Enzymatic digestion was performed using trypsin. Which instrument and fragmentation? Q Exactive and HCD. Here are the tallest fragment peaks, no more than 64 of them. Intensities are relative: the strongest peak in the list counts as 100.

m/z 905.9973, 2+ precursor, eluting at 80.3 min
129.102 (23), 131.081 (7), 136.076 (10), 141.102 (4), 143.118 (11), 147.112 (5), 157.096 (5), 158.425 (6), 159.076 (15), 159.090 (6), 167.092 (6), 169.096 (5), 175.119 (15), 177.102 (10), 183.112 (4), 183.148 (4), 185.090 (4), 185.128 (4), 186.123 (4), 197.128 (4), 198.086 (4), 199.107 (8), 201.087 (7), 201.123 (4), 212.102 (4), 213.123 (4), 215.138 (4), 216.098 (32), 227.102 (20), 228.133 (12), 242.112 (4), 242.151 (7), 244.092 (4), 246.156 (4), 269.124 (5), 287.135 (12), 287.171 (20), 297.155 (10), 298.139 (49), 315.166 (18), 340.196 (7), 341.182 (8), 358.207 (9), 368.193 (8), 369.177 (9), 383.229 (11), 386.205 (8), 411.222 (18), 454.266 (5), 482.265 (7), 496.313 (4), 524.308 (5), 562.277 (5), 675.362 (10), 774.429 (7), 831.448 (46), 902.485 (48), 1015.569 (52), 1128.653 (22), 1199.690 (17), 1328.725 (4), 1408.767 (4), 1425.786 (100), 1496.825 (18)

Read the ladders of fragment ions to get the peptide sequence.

The precursor is at m/z 905.9973, its charge is 2+, and its neutral mass is 1809.980 Da.

Reading from the C-terminal end, the y series starts at water plus a proton (19.018):
y1 175.119: +156.101 = R
y2 246.156: +71.037 = A
y 562.277: +316.121 = a gap that could be C(+57.02) + R
y 675.362: +113.085 = L/I
y 774.429: +99.067 = V
y 831.448: +57.019 = G
y 902.485: +71.037 = A
y 1015.569: +113.084 = L/I
y 1128.653: +113.084 = L/I
y 1199.690: +71.037 = A
y 1328.725: +129.035 = E
y 1425.786: +97.061 = P
y 1496.825: +71.039 = A
Between the last y ion and the whole peptide (MH+): 314.16 = a gap that could be K + W

Series: b; read from: N-terminus; start: a proton (1.007):
b2 159.076: +158.069 = a gap that could be A + S, or G + T
b3 216.098: +57.022 = G
b4 315.166: +99.068 = V
b5 386.205: +71.039 = A

Reading, N- to C-terminus: <gap 158.069>GVAPEALLAGVL<gap 316.121>AR (unresolved stretches are given as masses). L is written for L/I.

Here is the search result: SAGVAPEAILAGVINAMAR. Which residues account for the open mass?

SA accounts for the 158.069 gap (calc. 158.069).
NAM accounts for the 316.121 gap (calc. 316.121).
Peptide mass: 1809.977 Da (calculated).

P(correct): 99%
Ion assignments: 129.102: internal-GV-CO; 131.081: a2; 141.102: internal-AP-CO; 157.096: internal-GV; 159.076: b2; 169.096: internal-AP; 175.119: y1; 185.128: internal-AI; 198.086: b3-H2O; 199.107: internal-PE-CO; 201.087: internal-EA; 216.098: b3; 227.102: internal-PE; 228.133: internal-IN; 242.151: internal-LAG; 246.156: y2; 287.171: a4; 297.155: b4-H2O; 298.139: internal-APE; 315.166: b4; 358.207: a5; 368.193: b5-H2O; 369.177: internal-APEA; 386.205: b5; 411.222: internal-PEAI; 524.308: internal-PEAIL; 562.277: y5; 675.362: y6; 774.429: y7; 831.448: y8; 902.485: y9; 1015.569: y10; 1128.653: y11; 1199.690: y12; 1328.725: y13; 1408.767: y14-NH3; 1425.786: y14; 1496.825: y15